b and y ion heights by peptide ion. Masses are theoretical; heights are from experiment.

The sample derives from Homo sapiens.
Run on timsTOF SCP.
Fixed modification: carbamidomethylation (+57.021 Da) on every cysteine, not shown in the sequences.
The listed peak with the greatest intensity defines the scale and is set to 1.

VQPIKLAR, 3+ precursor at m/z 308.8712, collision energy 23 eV
246.156 | 0.264 y2
359.240 | 0.612 y3
487.335 | 1.000 y4
600.419 | 0.303 y5
697.472 | 0.169 y6

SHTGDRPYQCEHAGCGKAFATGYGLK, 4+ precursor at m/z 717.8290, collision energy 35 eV
225.098 | 0.938 b2
317.218 | 0.660 y3
326.146 | 0.742 b3
480.282 | 0.619 y4
528.298 | 0.814 y10^2
537.303 | 0.784 y5
636.824 | 0.814 y12^2
638.351 | 0.825 y6
700.853 | 0.505 y14^2
709.388 | 0.464 y7
734.805 | 1.000 b12^2
769.383 | 0.825 y15^2
770.323 | 0.093 b13^2
856.456 | 0.536 y8
914.411 | 0.536 b8
927.493 | 0.536 y9
971.408 | 0.917 b17^2
1080.460 | 0.649 b19^2

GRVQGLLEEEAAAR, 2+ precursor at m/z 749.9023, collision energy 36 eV
246.156 | 0.809 y2
388.230 | 0.562 y4
441.257 | 0.753 b4
498.278 | 0.764 b5
517.273 | 0.573 y5
611.362 | 0.259 b6
646.315 | 0.214 y6
724.446 | 0.270 b7
853.489 | 1.000 b8
888.442 | 0.584 y8
982.532 | 0.225 b9
1058.548 | 0.101 y10
1111.574 | 0.124 b10
1186.606 | 0.629 y11

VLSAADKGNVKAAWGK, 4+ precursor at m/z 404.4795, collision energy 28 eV
390.214 | 0.889 y3
461.251 | 0.597 y4
529.809 | 0.458 y10^2
532.288 | 1.000 y5
542.311 | 0.319 b11^2
660.383 | 0.958 y6
759.451 | 0.319 y7
873.494 | 0.278 y8

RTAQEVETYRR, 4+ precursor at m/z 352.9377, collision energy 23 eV
258.156 | 0.405 b2
298.169 | 0.627 y4^2
329.193 | 0.587 b3
362.690 | 0.857 y5^2
412.225 | 1.000 y6^2
457.252 | 0.175 b4
476.746 | 0.437 y7^2
540.775 | 0.683 y8^2
595.331 | 0.587 y4
724.374 | 0.159 y5

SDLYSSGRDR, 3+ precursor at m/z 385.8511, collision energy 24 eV
290.146 | 0.542 y2
316.150 | 0.890 b3
339.170 | 0.734 y6^2
420.702 | 1.000 y7^2
477.244 | 0.771 y8^2
503.268 | 0.514 y4
534.757 | 0.835 y9^2
590.300 | 0.468 y5
677.333 | 0.229 y6

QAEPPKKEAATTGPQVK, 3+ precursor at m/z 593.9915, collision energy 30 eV
246.181 | 0.839 y2
329.146 | 0.788 b3
426.198 | 0.491 b4
471.293 | 0.415 y4
490.264 | 0.941 b9^2
528.314 | 0.347 y5
565.314 | 0.458 y11^2
626.830 | 0.517 b12^2
629.362 | 1.000 y6
655.341 | 0.356 b13^2
677.888 | 0.619 y13^2
726.414 | 0.576 y14^2
730.409 | 0.551 y7
779.441 | 0.178 b7
790.936 | 0.229 y15^2
801.446 | 0.110 y8
872.484 | 0.390 y9
1001.526 | 0.398 y10
1257.716 | 0.085 y12

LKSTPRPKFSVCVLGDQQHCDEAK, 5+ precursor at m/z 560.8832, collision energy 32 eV
242.186 | 0.676 b2
329.218 | 0.784 b3
347.193 | 0.284 y3
380.158 | 0.794 y6^2
462.219 | 0.520 y4
508.217 | 0.323 y8^2
528.322 | 0.657 b9^2
594.241 | 1.000 y10^2
621.372 | 0.500 b11^2
622.250 | 0.667 y5
650.783 | 0.657 y11^2
700.317 | 0.235 y12^2
759.309 | 0.461 y6
780.473 | 0.245 b7
887.368 | 0.363 y7
1187.475 | 0.598 y10

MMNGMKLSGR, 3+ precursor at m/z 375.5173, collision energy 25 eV
232.140 | 0.483 y2
280.679 | 0.302 y5^2
319.172 | 0.523 y3
374.710 | 0.483 y7^2
431.732 | 0.148 y8^2
432.257 | 1.000 y4
560.352 | 0.725 y5
748.413 | 0.322 y7
862.456 | 0.087 y8